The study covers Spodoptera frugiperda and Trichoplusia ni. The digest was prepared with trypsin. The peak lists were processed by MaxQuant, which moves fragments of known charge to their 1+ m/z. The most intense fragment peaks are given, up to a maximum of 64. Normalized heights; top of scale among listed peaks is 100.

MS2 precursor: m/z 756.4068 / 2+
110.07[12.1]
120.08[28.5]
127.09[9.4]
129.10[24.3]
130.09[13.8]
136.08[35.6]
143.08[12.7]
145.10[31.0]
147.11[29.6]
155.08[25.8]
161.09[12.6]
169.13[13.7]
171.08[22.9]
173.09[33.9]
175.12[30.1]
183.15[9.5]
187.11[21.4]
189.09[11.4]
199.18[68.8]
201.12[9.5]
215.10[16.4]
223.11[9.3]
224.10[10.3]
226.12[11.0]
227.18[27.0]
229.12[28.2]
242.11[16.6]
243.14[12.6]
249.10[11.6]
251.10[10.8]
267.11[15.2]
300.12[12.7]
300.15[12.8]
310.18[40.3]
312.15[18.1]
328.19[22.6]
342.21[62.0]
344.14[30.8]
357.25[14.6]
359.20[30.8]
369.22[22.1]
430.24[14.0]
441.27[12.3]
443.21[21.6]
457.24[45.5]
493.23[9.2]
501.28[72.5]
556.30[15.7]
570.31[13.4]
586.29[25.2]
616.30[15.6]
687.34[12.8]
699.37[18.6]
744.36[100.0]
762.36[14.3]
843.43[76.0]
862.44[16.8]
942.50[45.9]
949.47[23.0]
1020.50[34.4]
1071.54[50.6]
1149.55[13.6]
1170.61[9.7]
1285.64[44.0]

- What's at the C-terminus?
  Arginine, R.

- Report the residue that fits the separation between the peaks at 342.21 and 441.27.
  The match is valine (V): gap 99.06, residue mass 99.07.

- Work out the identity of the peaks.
  175.12 [y1+ +R] | 359.20 [y3+ +PS] | 430.24 [y4+ +A] | 501.28 [y5+ +A] | 616.30 [y6+ +D] | 687.34 [y7+ +A] | 744.36 [y8+ +G] | 843.43 [y9+ +V] | 942.50 [y10+ +V] | 1071.54 [y11+ +E] | 1170.61 [y12+ +V] | 1285.64 [y13+ +D] | 227.18 [b2+ +II] | 342.21 [b3+ +D] | 441.27 [b4+ +V] | 570.31 [b5+ +E] | 199.18 [a2+] | 143.08 [int. AA] | 187.11 [int. DV-CO] | 201.12 [int. ID-CO] | 215.10 [int. DV] | 229.12 [int. ID] | 328.19 [int. IDV] | 344.14 [int. DVE] | 443.21 [int. DVEV]

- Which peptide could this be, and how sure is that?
  IIDVEVVGADAAPSR (confidence 0.99)

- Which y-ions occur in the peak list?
  y1, y3, y4, y5, y6, y7, y8, y9, y10, y11, y12 and y13.

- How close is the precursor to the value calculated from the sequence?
  The mass error is 0.0 ppm, as the calculated m/z is 756.4068.